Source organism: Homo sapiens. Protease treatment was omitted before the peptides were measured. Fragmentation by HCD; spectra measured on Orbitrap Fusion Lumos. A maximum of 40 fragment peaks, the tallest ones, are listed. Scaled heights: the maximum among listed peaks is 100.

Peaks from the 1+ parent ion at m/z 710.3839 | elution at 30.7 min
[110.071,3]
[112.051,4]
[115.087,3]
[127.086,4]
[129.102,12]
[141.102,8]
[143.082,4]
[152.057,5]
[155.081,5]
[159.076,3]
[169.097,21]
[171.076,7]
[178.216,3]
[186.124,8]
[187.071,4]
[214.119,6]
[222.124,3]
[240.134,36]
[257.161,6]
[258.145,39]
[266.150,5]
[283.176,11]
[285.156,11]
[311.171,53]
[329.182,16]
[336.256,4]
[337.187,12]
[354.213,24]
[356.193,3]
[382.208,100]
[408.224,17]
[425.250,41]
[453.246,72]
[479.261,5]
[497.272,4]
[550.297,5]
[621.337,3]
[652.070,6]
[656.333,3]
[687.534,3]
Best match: PAAAAAPAA [speculative, 30%]; AAAPAAPAA [speculative, 25%]; PAAAAPAAA [speculative, 25%]; AAAAPAAPA [speculative, 10%]
Peak identities for the leading candidate: 382.208 is b5, 453.246 is b6, 311.171 is b4, 425.250 is a6, 258.145 is y3, 240.134 is b3, 354.213 is a5, 169.097 is b2, 329.182 is y4, 283.176 is a4, 285.156 is int(AAAA), 141.102 is a2, 214.119 is int(AAA), 550.297 is b7, 143.082 is y2-18, 621.337 is b8